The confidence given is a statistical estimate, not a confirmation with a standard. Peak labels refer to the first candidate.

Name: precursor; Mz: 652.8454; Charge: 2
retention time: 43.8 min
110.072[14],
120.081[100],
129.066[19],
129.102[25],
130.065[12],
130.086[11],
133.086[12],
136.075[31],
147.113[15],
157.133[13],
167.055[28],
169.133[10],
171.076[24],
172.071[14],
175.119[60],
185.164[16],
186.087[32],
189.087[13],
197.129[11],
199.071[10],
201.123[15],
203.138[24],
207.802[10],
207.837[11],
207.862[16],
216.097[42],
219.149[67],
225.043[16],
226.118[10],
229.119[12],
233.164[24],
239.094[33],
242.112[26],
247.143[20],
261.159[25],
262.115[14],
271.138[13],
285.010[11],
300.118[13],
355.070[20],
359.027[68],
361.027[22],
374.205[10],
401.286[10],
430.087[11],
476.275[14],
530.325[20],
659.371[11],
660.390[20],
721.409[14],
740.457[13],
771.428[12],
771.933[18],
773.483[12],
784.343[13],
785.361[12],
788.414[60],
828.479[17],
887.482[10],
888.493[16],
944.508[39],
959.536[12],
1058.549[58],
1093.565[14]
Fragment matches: 120.08 [F immonium] | 175.12 [y1] | 219.15 [a2] | 247.14 [b2] | 271.14 [int. NGV] | 401.29 [y3] | 530.33 [y4] | 659.37 [y5] | 788.41 [y6] | 887.48 [y7] | 944.51 [y8] | 1058.55 [y9]
Interpretation: VFNGVEEEILR
How sure: 99%
Modifications: none; Intensity explained: 33%; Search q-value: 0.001; Residues the ladder does not order: V1-F2

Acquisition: Digestion: trypsin. Recorded with HCD fragmentation (instrument: Q Exactive).